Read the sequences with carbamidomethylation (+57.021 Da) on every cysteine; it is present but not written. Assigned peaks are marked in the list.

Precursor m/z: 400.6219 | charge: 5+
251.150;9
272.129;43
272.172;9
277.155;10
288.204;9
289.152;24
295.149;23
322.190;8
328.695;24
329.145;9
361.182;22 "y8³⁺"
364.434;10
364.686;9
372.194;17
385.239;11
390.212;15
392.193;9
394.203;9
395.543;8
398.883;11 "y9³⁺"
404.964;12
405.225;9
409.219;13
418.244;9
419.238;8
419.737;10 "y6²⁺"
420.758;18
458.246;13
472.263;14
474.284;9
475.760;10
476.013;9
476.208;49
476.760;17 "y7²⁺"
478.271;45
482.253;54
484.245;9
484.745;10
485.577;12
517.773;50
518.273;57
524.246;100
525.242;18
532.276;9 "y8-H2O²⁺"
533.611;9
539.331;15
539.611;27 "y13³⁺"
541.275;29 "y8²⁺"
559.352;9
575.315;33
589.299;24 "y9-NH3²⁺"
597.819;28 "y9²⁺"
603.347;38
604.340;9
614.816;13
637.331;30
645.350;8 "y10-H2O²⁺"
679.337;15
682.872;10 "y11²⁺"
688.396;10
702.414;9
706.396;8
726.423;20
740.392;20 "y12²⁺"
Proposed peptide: VALVHN(+0.98)GIIENHQELRR
Certainty: 75%

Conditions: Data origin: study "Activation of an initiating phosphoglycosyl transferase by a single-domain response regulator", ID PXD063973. Species: Myxococcus xanthus DK 1622. The sample: strain: DK1622 background; material: cells. The protein sample was treated with trypsin for digestion. These are HCD spectra acquired on Orbitrap Exploris 480.